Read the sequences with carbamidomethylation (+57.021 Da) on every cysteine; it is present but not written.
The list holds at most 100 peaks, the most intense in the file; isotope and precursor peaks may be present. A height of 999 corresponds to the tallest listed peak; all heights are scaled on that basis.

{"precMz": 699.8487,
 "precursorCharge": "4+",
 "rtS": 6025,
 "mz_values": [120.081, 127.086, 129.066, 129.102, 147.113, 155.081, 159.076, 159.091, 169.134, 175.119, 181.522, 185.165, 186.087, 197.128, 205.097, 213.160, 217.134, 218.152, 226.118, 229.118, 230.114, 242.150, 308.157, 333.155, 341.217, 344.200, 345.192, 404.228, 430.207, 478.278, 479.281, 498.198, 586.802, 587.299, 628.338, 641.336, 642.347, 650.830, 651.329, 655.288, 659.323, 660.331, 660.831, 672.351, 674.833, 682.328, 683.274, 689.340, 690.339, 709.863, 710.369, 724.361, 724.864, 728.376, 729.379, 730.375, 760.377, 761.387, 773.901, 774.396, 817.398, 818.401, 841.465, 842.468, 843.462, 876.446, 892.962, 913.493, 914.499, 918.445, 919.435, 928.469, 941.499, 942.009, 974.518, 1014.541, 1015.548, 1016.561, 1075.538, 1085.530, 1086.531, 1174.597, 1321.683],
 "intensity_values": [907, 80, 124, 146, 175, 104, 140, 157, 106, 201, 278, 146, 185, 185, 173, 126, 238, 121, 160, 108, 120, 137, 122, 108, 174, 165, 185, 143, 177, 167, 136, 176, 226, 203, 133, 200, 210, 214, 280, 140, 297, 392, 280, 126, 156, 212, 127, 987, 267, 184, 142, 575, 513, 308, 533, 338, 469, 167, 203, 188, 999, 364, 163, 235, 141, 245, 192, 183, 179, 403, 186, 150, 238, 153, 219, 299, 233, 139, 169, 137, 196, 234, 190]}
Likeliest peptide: AGPFGQLFRPDNFVFGQTGAGNNWAK - 99%
Mods: none
Molecular formula: C129H182N36O35
Precursor error: +3.2 ppm
Explained intensity: 48%
Bonds covered: 15 of 25
Organism: Toxoplasma gondii
Precursor neutral mass: 2795.366 Da
Peak assignments:
120.081: Imm-F
127.086: GP-CO internal
129.066: b2+
129.102: y1-H2O+
147.113: y1+
155.081: GP internal
159.076: TG internal
159.091: Imm-W
186.087: GQ internal
205.097: FG internal
218.152: y2+
226.118: b3+
230.114: QT internal
242.150: QL internal
333.155: FGQ internal
404.228: y3+
430.207: b5+
650.830: b12++
651.329: b12++ isotope
660.331: y18+++
689.340: y6+
690.339: y6+ isotope
724.361: b13++
724.864: b13++ isotope
760.377: y7+
773.901: b14++
774.396: b14++ isotope
817.398: y8+
818.401: y8+ isotope
918.445: y9+
974.518: b9+
1085.530: y11-H2O+

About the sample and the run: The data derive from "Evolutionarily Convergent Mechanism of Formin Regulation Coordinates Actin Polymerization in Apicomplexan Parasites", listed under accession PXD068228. The sample under study is from Toxoplasma gondii ME49. Sample details: strain: ME49; extract: in-gel tryptic digest. The digest was prepared with trypsin. Instrument = Orbitrap Eclipse.